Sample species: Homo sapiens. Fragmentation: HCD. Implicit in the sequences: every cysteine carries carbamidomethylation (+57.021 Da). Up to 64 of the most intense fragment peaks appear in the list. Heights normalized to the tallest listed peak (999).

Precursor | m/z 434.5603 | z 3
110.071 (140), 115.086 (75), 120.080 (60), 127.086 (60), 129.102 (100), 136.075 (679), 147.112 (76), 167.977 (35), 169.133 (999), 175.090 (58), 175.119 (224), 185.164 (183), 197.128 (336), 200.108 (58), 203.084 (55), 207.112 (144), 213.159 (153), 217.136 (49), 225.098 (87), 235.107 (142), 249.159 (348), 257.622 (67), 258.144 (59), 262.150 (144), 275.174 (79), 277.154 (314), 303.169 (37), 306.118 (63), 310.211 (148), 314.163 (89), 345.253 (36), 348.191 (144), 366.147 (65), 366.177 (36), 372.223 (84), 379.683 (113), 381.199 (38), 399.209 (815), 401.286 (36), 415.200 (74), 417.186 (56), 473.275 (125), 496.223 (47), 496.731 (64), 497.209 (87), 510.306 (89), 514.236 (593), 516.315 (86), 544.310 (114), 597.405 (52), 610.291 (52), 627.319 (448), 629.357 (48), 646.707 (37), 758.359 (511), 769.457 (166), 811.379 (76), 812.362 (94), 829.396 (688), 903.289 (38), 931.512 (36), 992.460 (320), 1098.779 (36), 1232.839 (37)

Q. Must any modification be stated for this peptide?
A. No, none to report.

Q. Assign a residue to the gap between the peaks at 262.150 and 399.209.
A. Gap 137.059: histidine (H), residue mass 137.059.

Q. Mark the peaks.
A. 175.12 (y1+ +R); 262.15 (y2+ +S); 399.21 (y3+ +H); 200.11 (y3++); 514.24 (y4+ +D); 257.62 (y4++); 627.32 (y5+ +L); 314.16 (y5++); 758.36 (y6+ +M); 379.68 (y6++); 829.40 (y7+ +A); 415.20 (y7++); 992.46 (y8+ +Y); 496.73 (y8++); 197.13 (b2+ +PV); 310.21 (b3+ +L); 473.28 (b4+ +Y); 544.31 (b5+ +A); 381.20 (y3-H2O+); 496.22 (y4-H2O+); 497.21 (y4-NH3+); 610.29 (y5-NH3+); 811.38 (y7-H2O+); 812.36 (y7-NH3+); 169.13 (a2+); 516.32 (a5+); 175.09 (int(AM-CO)); 185.16 (int(VL-CO)); 203.08 (int(AM)); 207.11 (int(YA-CO)); 213.16 (int(VL)); 225.10 (int(HS)); 235.11 (int(YA)); 249.16 (int(LY-CO)); 277.15 (int(LY)); 348.19 (int(LYA)); 366.15 (int(YAM)); 366.18 (int(LDH)); 110.07 (imm. H); 136.08 (imm. Y)

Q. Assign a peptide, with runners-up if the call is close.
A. PVLYAMLDHSR, 99%

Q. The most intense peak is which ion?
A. The peak at m/z 169.133 is a2+: the first 2 residues (PV), charge 1+, minus CO.

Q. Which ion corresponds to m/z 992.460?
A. m/z: 992.460 | Ion: y8+ | Description: the last 8 residues (YAMLDHSR), charge 1+